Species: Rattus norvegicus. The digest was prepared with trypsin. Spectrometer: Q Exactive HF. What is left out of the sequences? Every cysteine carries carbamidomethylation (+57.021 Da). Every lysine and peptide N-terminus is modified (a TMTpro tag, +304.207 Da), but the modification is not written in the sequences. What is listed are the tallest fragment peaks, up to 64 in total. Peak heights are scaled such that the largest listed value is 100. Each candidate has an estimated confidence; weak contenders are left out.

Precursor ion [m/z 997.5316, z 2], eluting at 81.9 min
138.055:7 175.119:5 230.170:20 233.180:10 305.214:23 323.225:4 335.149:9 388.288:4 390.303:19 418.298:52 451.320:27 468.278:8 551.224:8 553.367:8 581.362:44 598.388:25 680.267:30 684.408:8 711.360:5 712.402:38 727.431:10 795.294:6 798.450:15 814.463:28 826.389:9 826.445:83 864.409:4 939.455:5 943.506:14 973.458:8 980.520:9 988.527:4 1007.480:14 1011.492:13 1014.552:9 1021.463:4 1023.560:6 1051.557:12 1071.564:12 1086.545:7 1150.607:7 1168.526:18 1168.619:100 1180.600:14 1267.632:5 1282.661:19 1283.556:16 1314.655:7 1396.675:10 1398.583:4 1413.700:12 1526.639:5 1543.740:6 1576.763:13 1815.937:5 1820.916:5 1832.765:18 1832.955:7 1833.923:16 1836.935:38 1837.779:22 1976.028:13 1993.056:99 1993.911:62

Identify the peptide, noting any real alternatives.
LYMNPGAESEFK (confidence 0.99)

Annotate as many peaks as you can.
1168.619: y8; 826.445: b4; 418.298: b1; 581.362: b2; 712.402: b3; 814.463: y4; 451.320: y1; 598.388: y2; 305.214: intact tag; 390.303: a1; 1282.661: y9; 798.450: a4; 943.506: y5; 1180.600: b8; 1576.763: y11; 1051.557: b7; 1413.700: y10; 1071.564: y7; 727.431: y3; 1396.675: b10; 1014.552: y6; 980.520: b6; 553.367: a2; 684.408: a3; 1150.607: y8-H2O; 1543.740: b11; 1023.560: a7; 1267.632: b9; 988.527: precursor-H2O++
Likely also present: YQDDFLLDESECR, 2+, precursor 997.46. Ions: 175.119: y1; 335.149: y2; 551.224: y4; 680.267: y5; 711.360: b3; 795.294: y6; 826.389: b4; 973.458: b5; 1021.463: y8; 1086.545: b6; 1168.526: y9; 1283.556: y10; 1314.655: b8; 1398.583: y11; 1526.639: y12